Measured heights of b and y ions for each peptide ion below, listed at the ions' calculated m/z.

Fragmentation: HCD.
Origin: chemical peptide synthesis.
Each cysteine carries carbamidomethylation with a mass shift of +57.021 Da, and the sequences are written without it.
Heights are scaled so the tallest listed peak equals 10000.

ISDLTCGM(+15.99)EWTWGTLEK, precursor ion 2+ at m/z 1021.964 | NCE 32
1614.693 = 1899 "y13"
1513.645 = 2500 "y12"
1496.618 = 400 "b12"
1353.614 = 3501 "y11"
1296.593 = 600 "y10"
1209.491 = 300 "b10"
1149.557 = 2400 "y9"
1020.515 = 3999 "y8"
894.370 = 400 "b8"
834.436 = 6499 "y7"
757.326 = 400 "y12²⁺"
747.334 = 300 "b7"
733.388 = 6499 "y6"
547.309 = 7700 "y5"
530.282 = 1100 "b5"
490.287 = 2400 "y4"
429.234 = 700 "b4"
389.239 = 2600 "y3"
316.150 = 10000 "b3"
276.155 = 2000 "y2"
201.123 = 2600 "b2"
147.113 = 2300 "y1"

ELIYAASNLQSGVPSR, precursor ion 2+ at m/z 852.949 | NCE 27
1462.765 = 606 "y14"
1349.681 = 3030 "y13"
1346.695 = 454 "b13"
1190.605 = 303 "b11"
1186.617 = 3789 "y12"
1115.580 = 4849 "y11"
1044.543 = 3635 "y10"
975.515 = 909 "b9"
957.511 = 1970 "y9"
843.468 = 1061 "y8"
748.388 = 303 "b7"
730.384 = 2122 "y7"
675.344 = 454 "y13²⁺"
661.356 = 454 "b6"
602.326 = 2273 "y6"
590.318 = 757 "b5"
519.281 = 454 "b4"
515.294 = 1061 "y5"
458.272 = 454 "y4"
359.204 = 10000 "y3"
356.218 = 1818 "b3"
243.134 = 3789 "b2"
175.119 = 606 "y1"

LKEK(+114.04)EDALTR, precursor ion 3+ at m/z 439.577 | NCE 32
1075.538 = 400 "y8"
946.495 = 500 "y7"
928.473 = 500 "b7"
857.436 = 300 "b6"
742.409 = 400 "b5"
704.357 = 4299 "y6"
613.367 = 500 "b4"
602.320 = 5898 "y9²⁺"
575.315 = 8398 "y5"
538.273 = 100 "y8²⁺"
473.751 = 400 "y7²⁺"
464.740 = 200 "b7²⁺"
460.288 = 10000 "y4"
429.222 = 300 "b6²⁺"
389.251 = 10000 "y3"
371.708 = 200 "b5²⁺"
371.229 = 1300 "b3"
307.187 = 300 "b4²⁺"
276.167 = 7402 "y2"
242.186 = 1700 "b2"
230.648 = 200 "y4²⁺"
195.129 = 400 "y3²⁺"
175.119 = 2500 "y1"

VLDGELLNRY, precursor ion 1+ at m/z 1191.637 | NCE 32
1010.563 = 700 "b9"
979.484 = 400 "y8"
864.457 = 10000 "y7"
740.419 = 300 "b7"
678.393 = 1400 "y5"
627.335 = 900 "b6"
565.309 = 200 "y4"
514.251 = 700 "b5"
452.225 = 200 "y3"
385.208 = 100 "b4"
338.182 = 200 "y2"
328.187 = 200 "b3"

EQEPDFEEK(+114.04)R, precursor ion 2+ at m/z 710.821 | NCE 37
1163.533 = 1400 "y8"
1034.490 = 10000 "y7"
937.437 = 2800 "y6"
822.410 = 5298 "y5"
675.342 = 2200 "y4"
546.299 = 1899 "y3"
517.749 = 700 "y7²⁺"
417.257 = 2400 "y2"
387.151 = 200 "b3"
258.108 = 1801 "b2"
175.119 = 1500 "y1"

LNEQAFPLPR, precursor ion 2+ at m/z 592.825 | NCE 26
1071.558 = 600 "y9"
957.515 = 4600 "y8"
913.478 = 300 "b8"
828.473 = 3899 "y7"
703.341 = 1100 "b6"
700.414 = 6001 "y6"
629.377 = 6401 "y5"
556.273 = 1300 "b5"
536.283 = 700 "y9²⁺"
485.235 = 700 "b4"
482.309 = 10000 "y4"
479.261 = 400 "y8²⁺"
414.740 = 300 "y7²⁺"
385.256 = 500 "y3"
357.177 = 2000 "b3"
272.172 = 2300 "y2"
228.134 = 3601 "b2"

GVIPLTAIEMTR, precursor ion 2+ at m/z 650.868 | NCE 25
1031.555 = 5098 "y9"
934.503 = 300 "y8"
821.419 = 1200 "y7"
720.371 = 500 "y6"
649.334 = 400 "y5"
572.823 = 1600 "y10²⁺"
536.250 = 300 "y4"
516.281 = 10000 "y9²⁺"
407.207 = 100 "y3"
367.234 = 200 "b4"
270.181 = 1000 "b3"
157.097 = 400 "b2"

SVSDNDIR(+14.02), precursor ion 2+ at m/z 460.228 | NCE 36
733.348 = 10000 "y6"
646.315 = 1400 "y5"
531.289 = 3501 "y4"
417.246 = 600 "y3"
302.219 = 5200 "y2"
274.140 = 100 "b3"
189.135 = 2900 "y1"
187.108 = 2400 "b2"

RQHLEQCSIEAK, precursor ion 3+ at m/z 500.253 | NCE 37
1039.474 = 300 "b8"
964.440 = 400 "y8"
835.398 = 400 "y7"
792.411 = 800 "b6"
707.339 = 900 "y6"
664.353 = 2300 "b5"
547.309 = 1100 "y5"
535.310 = 1801 "b4"
520.241 = 900 "b8²⁺"
476.725 = 1200 "b7²⁺"
460.277 = 600 "y4"
422.226 = 10000 "b3"
396.709 = 2700 "b6²⁺"
347.193 = 1100 "y3"
332.680 = 2100 "b5²⁺"
285.167 = 1300 "b2"
268.159 = 1000 "b4²⁺"
218.150 = 3201 "y2"
211.617 = 1500 "b3²⁺"
147.113 = 2200 "y1"

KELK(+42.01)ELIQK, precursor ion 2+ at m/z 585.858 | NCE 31
1042.614 = 6886 "y8"
1024.604 = 3279 "b8"
913.572 = 7870 "y7"
896.545 = 9183 "b7"
800.488 = 3607 "y6"
783.461 = 8855 "b6"
670.377 = 4428 "b5"
630.382 = 3607 "y5"
541.334 = 1968 "b4"
512.805 = 164 "b8²⁺"
501.340 = 3114 "y4"
457.289 = 656 "y7²⁺"
448.776 = 328 "b7²⁺"
400.747 = 164 "y6²⁺"
392.234 = 1148 "b6²⁺"
388.255 = 3279 "y3"
371.229 = 1968 "b3"
335.692 = 656 "b5²⁺"
275.171 = 5905 "y2"
258.145 = 10000 "b2"
147.113 = 6721 "y1"

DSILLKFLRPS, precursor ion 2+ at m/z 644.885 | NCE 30
1086.667 = 1100 "b9"
973.619 = 3799 "y8"
930.566 = 400 "b8"
860.535 = 7900 "y7"
817.482 = 800 "b7"
747.451 = 10000 "y6"
619.356 = 7998 "y5"
592.364 = 200 "b10²⁺"
587.371 = 2400 "y10²⁺"
543.837 = 5698 "b9²⁺"
542.318 = 1200 "b5"
487.313 = 3501 "y8²⁺"
472.288 = 2000 "y4"
430.771 = 1100 "y7²⁺"
429.234 = 5698 "b4"
374.229 = 1000 "y6²⁺"
359.204 = 1400 "y3"
316.150 = 7598 "b3"
203.103 = 1899 "y2"
203.066 = 1000 "b2"

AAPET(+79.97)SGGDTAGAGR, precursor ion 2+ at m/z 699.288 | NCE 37
1029.400 = 300 "y11"
848.386 = 9502 "y10"
761.354 = 10000 "y9"
704.332 = 3501 "y8"
647.311 = 1700 "y7"
628.251 = 4800 "y13²⁺"
532.284 = 7500 "y6"
431.236 = 2400 "y5"
369.177 = 700 "b4"
360.199 = 3301 "y4"
303.178 = 800 "y3"
240.134 = 600 "b3"
232.140 = 1400 "y2"
175.119 = 1000 "y1"
143.081 = 500 "b2"